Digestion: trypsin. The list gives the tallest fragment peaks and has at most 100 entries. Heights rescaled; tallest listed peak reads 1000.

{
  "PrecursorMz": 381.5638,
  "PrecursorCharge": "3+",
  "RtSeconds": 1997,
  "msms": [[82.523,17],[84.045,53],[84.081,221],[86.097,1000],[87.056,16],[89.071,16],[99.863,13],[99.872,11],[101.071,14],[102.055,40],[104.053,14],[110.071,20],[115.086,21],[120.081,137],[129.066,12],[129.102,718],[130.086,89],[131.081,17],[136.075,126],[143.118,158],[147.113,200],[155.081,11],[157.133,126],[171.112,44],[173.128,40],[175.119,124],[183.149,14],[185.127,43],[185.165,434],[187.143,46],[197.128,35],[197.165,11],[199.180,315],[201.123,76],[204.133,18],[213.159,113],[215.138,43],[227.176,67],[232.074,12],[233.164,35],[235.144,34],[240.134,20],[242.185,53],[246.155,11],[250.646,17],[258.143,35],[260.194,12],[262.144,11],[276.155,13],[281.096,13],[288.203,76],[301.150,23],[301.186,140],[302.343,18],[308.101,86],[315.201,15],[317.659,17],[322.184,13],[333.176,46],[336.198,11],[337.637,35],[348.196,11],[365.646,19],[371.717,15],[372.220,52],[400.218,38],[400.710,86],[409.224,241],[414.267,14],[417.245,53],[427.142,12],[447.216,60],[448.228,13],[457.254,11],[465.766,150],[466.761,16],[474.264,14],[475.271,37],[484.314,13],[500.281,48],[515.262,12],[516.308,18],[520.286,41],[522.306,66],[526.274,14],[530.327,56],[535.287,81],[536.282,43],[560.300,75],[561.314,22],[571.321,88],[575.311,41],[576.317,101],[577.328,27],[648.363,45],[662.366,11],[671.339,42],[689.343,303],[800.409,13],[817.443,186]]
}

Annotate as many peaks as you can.
86.097 imm(L/I); 129.102 y1-H2O+; 185.165 a2+; 199.180 LI-CO internal; 689.343 y6+; 409.224 y7++; 84.081 imm(K-NH3); 147.113 y1+; 817.443 y7+; 465.766 y8++; 213.159 b2+; 130.086 y1-NH3+; 400.710 y7-NH3++; 560.300 y5+; 227.176 LI internal; 522.306 y9++; 447.216 y4+; 242.185 IK internal; 84.045 imm(E-H2O); 333.176 y3+; 671.339 y6-H2O+; 102.055 imm(E); 400.218 y7-H2O++; 258.143 y2-H2O+; 87.056 imm(N); 276.155 y2+; 800.409 y7-NH3+; 484.314 LIKE internal; 457.254 y8-NH3++

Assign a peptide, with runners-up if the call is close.
VLIKEINGEK
Certainty: 99%

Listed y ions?
y1, y2, y3, y4, y5, y6, y7, y8 and y9.

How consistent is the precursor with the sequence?
Calc. m/z 381.5642, error -1.0 ppm.

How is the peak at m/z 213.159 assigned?
That peak, m/z 213.159, is b2+: the first 2 residues (VL), charge 1+.

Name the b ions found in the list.
b2.